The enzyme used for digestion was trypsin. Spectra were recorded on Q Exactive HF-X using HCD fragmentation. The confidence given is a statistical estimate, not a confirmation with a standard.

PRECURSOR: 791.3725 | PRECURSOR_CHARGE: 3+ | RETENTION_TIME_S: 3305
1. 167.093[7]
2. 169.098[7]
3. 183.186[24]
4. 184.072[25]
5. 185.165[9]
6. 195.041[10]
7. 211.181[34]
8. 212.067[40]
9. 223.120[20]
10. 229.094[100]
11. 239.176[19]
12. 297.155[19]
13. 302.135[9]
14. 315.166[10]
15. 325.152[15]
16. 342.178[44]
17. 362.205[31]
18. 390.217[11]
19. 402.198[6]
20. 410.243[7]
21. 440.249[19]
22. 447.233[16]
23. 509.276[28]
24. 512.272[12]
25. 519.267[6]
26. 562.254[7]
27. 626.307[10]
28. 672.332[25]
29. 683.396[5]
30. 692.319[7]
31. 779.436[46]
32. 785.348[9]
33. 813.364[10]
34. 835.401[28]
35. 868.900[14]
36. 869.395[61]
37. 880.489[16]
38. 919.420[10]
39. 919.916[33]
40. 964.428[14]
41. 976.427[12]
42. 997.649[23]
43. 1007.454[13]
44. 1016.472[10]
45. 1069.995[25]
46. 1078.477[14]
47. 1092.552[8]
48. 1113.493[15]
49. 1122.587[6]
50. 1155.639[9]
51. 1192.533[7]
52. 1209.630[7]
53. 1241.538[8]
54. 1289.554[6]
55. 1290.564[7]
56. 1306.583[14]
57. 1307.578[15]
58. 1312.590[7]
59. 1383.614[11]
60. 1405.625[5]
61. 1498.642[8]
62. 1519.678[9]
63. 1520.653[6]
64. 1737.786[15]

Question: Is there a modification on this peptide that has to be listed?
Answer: No reportable modification.

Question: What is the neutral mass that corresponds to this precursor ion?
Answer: 2371.096 Da. Working: subtract the proton mass 1.00728 from the m/z, then multiply by 3.

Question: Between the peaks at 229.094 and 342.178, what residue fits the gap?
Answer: Measured gap 113.084 versus residue mass 113.084: a match to leucine or isoleucine (L/I).

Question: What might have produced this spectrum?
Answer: NNILFNHNVNNNEYYFSQK
Conf.: confident
Alternatives: none

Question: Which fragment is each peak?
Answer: 362.21 (y3), 509.28 (y4), 672.33 (y5), 835.40 (y6), 964.43 (y7), 1078.48 (y8), 1192.53 (y9), 1306.58 (y10), 1405.63 (y11), 1519.68 (y12), 229.09 (b2), 342.18 (b3), 1113.49 (b18^2), 1289.55 (y10-NH3), 1007.45 (y16-NH3^2), 212.07 (b2-NH3), 325.15 (b3-NH3), 1290.56 (y10-NH3 M+1), 1307.58 (y10 M+1)

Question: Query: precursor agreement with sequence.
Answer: Error in ppm: -1.0 (calculated m/z 791.3733).

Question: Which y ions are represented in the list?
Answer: y3, y4, y5, y6, y7, y8, y9, y10, y11 and y12.

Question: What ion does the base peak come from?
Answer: At m/z 229.094: b2, corresponding to the first 2 residues (NN), charge 1+.

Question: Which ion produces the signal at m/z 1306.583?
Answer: The ion y10 gives the peak at m/z 1306.583; it corresponds to the last 10 residues (NNNEYYFSQK), charge 1+.